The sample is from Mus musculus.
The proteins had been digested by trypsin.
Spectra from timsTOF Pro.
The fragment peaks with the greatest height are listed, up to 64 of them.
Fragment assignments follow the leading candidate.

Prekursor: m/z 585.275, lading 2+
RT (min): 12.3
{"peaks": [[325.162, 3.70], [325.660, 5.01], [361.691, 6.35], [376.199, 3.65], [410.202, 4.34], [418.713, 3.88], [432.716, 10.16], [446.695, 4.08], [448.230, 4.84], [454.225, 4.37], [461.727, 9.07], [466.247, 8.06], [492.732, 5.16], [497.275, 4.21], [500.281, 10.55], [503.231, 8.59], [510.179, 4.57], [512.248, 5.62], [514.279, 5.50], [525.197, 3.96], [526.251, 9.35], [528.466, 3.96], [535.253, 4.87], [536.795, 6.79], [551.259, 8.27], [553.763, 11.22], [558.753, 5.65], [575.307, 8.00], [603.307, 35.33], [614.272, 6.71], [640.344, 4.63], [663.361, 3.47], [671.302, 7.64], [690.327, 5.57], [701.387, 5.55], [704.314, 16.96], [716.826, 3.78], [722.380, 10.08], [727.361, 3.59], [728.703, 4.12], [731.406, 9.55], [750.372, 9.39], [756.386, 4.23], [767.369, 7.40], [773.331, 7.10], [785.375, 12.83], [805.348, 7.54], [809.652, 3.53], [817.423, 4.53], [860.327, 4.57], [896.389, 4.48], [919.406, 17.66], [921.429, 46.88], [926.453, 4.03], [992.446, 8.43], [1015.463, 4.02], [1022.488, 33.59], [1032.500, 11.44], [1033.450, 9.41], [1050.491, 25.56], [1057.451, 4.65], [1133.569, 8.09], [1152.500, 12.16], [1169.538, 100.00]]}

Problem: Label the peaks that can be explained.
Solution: 704.314 [y6] | 805.348 [y7] | 919.406 [y8] | 1032.500 [y9] | 466.247 [b4] | 603.307 [b5] | 750.372 [b6] | 432.716 [b7^2+] | 921.429 [b8] | 1050.491 [b9] | 1015.463 [y9-NH3] | 448.230 [b4-H2O] | 1033.450 [b9-NH3] | 722.380 [a6] | 1022.488 [a9]

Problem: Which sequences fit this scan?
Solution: HLNTHFNGET (99%)

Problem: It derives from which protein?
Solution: TRAF family member-associated NF-kappa-B activator (Tank, P70347), residues 439 to 448.

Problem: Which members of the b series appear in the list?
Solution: b4, b5, b6, b7, b8 and b9.

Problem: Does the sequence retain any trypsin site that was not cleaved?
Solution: It has none.

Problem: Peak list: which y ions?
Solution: y6, y7, y8 and y9.